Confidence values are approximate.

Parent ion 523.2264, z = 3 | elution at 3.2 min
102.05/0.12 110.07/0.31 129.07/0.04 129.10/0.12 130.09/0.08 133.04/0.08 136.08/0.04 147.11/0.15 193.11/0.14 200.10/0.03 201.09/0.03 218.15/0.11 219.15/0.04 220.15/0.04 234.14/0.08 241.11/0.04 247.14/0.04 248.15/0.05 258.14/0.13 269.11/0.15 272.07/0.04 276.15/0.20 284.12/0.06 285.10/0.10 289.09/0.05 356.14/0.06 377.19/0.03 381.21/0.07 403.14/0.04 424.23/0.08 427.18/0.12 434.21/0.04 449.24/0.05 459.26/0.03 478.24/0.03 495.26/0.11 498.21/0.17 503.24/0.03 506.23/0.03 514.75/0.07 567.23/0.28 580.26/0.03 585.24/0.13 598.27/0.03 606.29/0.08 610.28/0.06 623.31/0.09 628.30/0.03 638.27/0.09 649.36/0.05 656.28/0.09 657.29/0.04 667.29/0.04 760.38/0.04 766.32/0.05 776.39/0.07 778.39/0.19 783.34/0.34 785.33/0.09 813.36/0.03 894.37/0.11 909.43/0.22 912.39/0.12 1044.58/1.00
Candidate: HM(+15.99)AAASAEC(+57.02)QNYAK (99%)
Modifications: oxidation on M2 and carbamidomethylation on C9; Mass error: +1.2 ppm; Intensity explained: 49%; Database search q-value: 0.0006
Explained peaks:
783.34 → y6
110.07 → Imm-H
567.23 → b6-H2O
498.21 → b5
147.11 → y1
585.24 → b6
912.39 → y7
427.18 → b4
129.10 → y1-H2O
102.05 → Imm-E
495.26 → y4
218.15 → y2
894.37 → y7-H2O
285.10 → b2
638.27 → b7-H2O
656.28 → b7
623.31 → y5
606.29 → y5-NH3
133.04 → Imm-C(cam)
130.09 → y1-NH3
381.21 → y3
356.14 → b3
284.12 → b6-H2O(2+)
766.32 → y6-NH3
289.09 → int C(+57.02)Q
434.21 → b5-CH4SO
136.08 → Imm-Y
403.14 → int C(+57.02)QN
201.09 → int AE
Likely co-fragmented peptide: HMESLSQSK [z=2] - y2 234.14, b2 269.11, y4 449.24, b5 598.27, y6 649.36, y7 778.39, b7 813.36, y8 909.43

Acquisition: Digest: trypsin. Data were collected on Orbitrap Fusion Lumos.